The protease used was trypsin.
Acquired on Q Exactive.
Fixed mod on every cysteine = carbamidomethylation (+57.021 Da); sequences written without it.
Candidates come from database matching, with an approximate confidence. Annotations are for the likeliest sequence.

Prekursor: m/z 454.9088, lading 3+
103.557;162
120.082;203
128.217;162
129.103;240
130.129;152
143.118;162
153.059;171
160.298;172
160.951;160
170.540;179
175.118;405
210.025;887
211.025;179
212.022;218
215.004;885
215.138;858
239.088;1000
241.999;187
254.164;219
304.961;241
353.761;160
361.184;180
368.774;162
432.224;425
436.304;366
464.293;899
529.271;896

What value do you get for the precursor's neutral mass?
From (m/z − 1.00728) × 3 we get 1361.705 Da.

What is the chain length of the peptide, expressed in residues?
13 residues in total.

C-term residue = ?
That is arginine (R).

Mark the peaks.
175.118: y1 +R, 361.184: y3 +AD, 432.224: y4 +A, 529.271: y5 +P, 254.164: b2 +RP, 464.293: b4 +PL, 436.304: a4

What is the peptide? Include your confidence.
1. RPPLPTGDPAADR	very strong, 99%

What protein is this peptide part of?
NAD-specific glutamate dehydrogenase (gdh, O53203), residues 852 to 864.